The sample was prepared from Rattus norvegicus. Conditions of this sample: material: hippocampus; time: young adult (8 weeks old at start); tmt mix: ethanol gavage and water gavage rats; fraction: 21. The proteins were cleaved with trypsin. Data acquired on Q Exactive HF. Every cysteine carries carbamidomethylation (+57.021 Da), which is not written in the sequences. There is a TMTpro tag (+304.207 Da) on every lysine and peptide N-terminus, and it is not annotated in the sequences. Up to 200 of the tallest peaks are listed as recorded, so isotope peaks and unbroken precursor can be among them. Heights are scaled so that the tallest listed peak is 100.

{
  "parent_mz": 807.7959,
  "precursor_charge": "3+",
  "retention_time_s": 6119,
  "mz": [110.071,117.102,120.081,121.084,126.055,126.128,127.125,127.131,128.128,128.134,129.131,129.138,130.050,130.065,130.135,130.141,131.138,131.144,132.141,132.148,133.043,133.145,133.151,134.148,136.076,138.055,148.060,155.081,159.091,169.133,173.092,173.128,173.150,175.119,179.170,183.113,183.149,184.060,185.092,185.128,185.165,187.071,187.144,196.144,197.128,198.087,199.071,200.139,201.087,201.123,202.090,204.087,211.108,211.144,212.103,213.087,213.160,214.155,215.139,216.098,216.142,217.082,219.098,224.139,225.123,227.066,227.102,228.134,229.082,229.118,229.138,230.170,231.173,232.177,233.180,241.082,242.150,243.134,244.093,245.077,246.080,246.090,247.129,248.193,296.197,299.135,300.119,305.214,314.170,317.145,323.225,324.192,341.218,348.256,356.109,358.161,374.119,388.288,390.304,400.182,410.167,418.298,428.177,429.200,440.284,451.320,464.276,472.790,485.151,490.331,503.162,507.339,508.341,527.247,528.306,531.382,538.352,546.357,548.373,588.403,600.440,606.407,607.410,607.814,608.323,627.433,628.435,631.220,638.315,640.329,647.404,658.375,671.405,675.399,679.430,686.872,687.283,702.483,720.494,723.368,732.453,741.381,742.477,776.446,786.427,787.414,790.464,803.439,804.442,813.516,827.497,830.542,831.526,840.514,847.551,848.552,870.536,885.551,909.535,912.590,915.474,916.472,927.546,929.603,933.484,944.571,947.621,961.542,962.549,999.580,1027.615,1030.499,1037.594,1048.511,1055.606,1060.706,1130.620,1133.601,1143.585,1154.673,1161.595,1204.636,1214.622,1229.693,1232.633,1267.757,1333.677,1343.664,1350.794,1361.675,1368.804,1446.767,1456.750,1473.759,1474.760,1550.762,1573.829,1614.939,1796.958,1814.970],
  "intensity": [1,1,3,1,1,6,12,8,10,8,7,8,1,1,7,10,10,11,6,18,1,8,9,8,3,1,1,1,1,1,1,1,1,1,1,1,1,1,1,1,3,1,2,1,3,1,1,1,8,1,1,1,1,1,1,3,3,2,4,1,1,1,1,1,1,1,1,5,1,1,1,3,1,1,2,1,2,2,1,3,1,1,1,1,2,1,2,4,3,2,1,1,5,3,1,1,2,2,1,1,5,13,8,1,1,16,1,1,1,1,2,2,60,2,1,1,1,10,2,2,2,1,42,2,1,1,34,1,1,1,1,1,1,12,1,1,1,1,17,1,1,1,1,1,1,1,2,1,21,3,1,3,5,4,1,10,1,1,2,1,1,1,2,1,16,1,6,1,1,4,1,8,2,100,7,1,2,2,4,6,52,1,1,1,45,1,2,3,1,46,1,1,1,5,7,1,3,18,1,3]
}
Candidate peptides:
1) LQEEEDLAEIVQLVGK (high)
Formula: C95[13C]14H183N21[15N]4O35
Explained intensity: 78%
Bonds covered: 15 of 15
Protein match: V-type proton ATPase catalytic subunit A (Atp6v1a, A0A1W2Q641)
Residues: 529-544
Taxon: Rattus norvegicus
Measured neutral mass: 2420.366 Da
Assignments: [(126.13, "tag reporter"), (127.13, "tag reporter"), (127.13, "tag reporter"), (128.13, "tag reporter"), (128.13, "tag reporter"), (129.13, "tag reporter"), (129.14, "tag reporter"), (130.14, "tag reporter"), (130.14, "tag reporter"), (131.14, "tag reporter"), (131.14, "tag reporter"), (132.14, "tag reporter"), (132.15, "tag reporter"), (133.15, "tag reporter"), (133.15, "tag reporter"), (134.15, "tag reporter"), (173.09, "int AE-CO"), (185.13, "int LA"), (185.17, "int IV-CO"), (200.14, "int VQ-CO"), (201.09, "int AE"), (201.12, "int DL-CO"), (202.09, "int AE isotope"), (213.16, "int IV"), (214.16, "int QL-CO"), (215.14, "int EI-CO"), (216.14, "int EI-CO isotope"), (217.08, "int ED-CO"), (225.12, "int EI-H2O"), (227.07, "int ED-H2O"), (228.13, "int VQ"), (229.12, "int DL"), (229.14, "int VQ isotope"), (242.15, "int QL"), (243.13, "int EI"), (245.08, "int ED"), (246.08, "int ED isotope"), (305.21, "tag ion"), (314.17, "int LAE"), (341.22, "int IVQ"), (356.11, "int EED-H2O"), (358.16, "int EDL"), (374.12, "int EED"), (390.30, "a(1)"), (418.30, "b(1)"), (429.20, "int EDLA"), (440.28, "int VQLV"), (451.32, "y(1)"), (490.33, "y(2)-H2O"), (503.16, "int EEED"), (508.34, "y(2)"), (546.36, "b(2)"), (607.41, "y(3)"), (647.40, "a(3)"), (658.38, "b(3)-NH3"), (675.40, "b(3)"), (702.48, "y(4)-H2O"), (720.49, "y(4)"), (776.45, "a(4)"), (786.43, "b(4)-H2O"), (787.41, "b(4)-NH3"), (804.44, "b(4)"), (831.53, "y(5)-NH3"), (848.55, "y(5)"), (915.47, "b(5)-H2O"), (916.47, "b(5)-H2O isotope"), (933.48, "b(5)"), (947.62, "y(6)"), (1030.50, "b(6)-H2O"), (1048.51, "b(6)"), (1060.71, "y(7)"), (1133.60, "a(7)"), (1143.59, "b(7)-H2O"), (1161.60, "b(7)"), (1204.64, "a(8)"), (1214.62, "b(8)-H2O"), (1232.63, "b(8)"), (1333.68, "a(9)"), (1343.66, "b(9)-H2O"), (1361.68, "b(9)"), (1446.77, "a(10)"), (1456.75, "b(10)-H2O"), (1474.76, "b(10)"), (1573.83, "b(11)"), (1796.96, "b(13)-H2O"), (1814.97, "b(13)")]